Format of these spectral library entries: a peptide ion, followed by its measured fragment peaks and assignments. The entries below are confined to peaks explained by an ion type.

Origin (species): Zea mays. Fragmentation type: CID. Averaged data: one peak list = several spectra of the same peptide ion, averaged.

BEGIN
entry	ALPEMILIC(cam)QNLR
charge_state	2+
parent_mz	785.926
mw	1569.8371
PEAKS
227.098 / 0.087 int(PE)
358.136 / 0.243 int(PEM)
402.239 / 0.046 y3
411.217 / 0.047 b4
514.263 / 0.044 a5
530.296 / 0.105 y4
542.256 / 0.155 b5
580.809 / 0.035 y9 2+
627.345 / 0.053 a6
655.338 / 0.202 b6
684.849 / 0.053 y11-H2O 2+
685.345 / 0.081 y11-NH3 2+
690.325 / 0.556 y5
693.855 / 1.000 y11 2+
740.426 / 0.039 a7
750.398 / 0.041 y12 2+
768.421 / 0.130 b7
803.407 / 0.594 y6
881.503 / 0.043 b8
916.490 / 0.666 y7
1029.574 / 0.271 y8
1160.612 / 0.159 y9
1289.656 / 0.055 y10
1386.706 / 0.061 y11
END
Certainty: 0.99

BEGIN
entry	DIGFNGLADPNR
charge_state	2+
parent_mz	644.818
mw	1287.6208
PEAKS
201.120 / 0.197 a2
286.134 / 0.192 b3
287.143 / 0.065 b3 isotope
386.209 / 0.819 y3
387.205 / 0.215 y3 isotope
405.204 / 0.132 a4
433.198 / 0.071 b4
501.232 / 0.279 y4
530.220 / 0.134 b5-NH3
547.242 / 0.119 b5
572.270 / 0.816 y5
635.798 / 0.135 precursor-H2O 2+
685.356 / 0.243 y6
725.341 / 0.079 y7-NH3
742.374 / 0.969 y7
856.414 / 1.000 y8
1003.481 / 0.245 y9
1004.497 / 0.064 y9 isotope
1060.501 / 0.531 y10
1061.510 / 0.569 y10 isotope
END
Certainty: 0.99